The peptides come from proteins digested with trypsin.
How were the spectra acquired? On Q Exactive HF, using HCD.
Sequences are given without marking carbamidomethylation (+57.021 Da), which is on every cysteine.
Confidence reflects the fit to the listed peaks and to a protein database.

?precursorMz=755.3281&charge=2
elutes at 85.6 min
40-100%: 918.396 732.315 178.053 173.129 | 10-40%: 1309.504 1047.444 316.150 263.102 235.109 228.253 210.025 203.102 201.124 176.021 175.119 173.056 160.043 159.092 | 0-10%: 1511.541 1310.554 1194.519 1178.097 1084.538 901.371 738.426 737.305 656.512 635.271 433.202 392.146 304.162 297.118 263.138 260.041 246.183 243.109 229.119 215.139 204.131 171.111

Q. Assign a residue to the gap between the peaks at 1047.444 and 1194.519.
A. The gap amounts to 147.075; the matching residue is phenylalanine (F) at residue mass 147.068.

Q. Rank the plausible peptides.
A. SIDFEWPSDEER
Confidence: secure
Lower-ranked matches: none found

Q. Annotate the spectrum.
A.
y6: 732.315
a2: 173.129
y7: 918.396
b3: 316.150
y1: 175.119
y8: 1047.444
int DF-CO: 235.109
b2: 201.124
immonium W: 159.092
int DF: 263.102
y3: 433.202
y2: 304.162
y5: 635.271
int DFE: 392.146
y9: 1194.519
y7-NH3: 901.371
int ID: 229.119

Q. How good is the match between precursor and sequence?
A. Expected m/z 755.3283; deviation -0.2 ppm.

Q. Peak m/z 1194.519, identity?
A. m/z 1194.519 is assigned as y9, that is, the last 9 residues (FEWPSDEER), charge 1+.